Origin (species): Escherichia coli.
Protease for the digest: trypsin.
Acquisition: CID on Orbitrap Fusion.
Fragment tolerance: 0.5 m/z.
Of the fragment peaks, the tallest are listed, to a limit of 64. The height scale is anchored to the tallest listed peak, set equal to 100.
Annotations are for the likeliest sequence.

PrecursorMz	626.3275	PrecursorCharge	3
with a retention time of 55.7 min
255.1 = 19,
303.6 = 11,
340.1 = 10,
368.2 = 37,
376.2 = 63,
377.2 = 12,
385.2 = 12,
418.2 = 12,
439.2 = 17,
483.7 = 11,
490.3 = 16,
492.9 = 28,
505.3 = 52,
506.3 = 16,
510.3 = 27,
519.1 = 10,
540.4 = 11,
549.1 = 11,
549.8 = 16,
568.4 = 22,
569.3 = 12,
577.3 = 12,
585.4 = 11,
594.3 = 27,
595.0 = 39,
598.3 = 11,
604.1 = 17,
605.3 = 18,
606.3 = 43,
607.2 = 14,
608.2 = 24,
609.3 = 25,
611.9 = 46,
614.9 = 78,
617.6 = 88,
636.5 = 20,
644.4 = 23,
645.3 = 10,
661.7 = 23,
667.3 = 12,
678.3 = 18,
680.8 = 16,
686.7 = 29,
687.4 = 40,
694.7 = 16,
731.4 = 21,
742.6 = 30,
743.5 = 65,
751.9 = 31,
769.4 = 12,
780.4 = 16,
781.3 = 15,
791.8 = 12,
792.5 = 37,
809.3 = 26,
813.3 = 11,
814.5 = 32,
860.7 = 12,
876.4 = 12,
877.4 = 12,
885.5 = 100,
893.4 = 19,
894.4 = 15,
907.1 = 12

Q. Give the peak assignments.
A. 376.2 y1 | 377.2 y1 13C | 492.9 y6²⁺ | 505.3 y2 | 506.3 y2 13C | 606.3 y3 | 607.2 y3 13C | 636.5 b10²⁺ | 686.7 b11²⁺ | 742.6 b12-H2O²⁺ | 769.4 y4 | 780.4 b6 | 893.4 b7

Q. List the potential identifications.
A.
1) YLNFNQLSQYTEK[TMT6plex] (prob. 0.99)

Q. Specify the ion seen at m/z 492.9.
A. m/z 492.9 corresponds to y6²⁺, i.e. the last 6 residues (SQYTEK), charge 2+.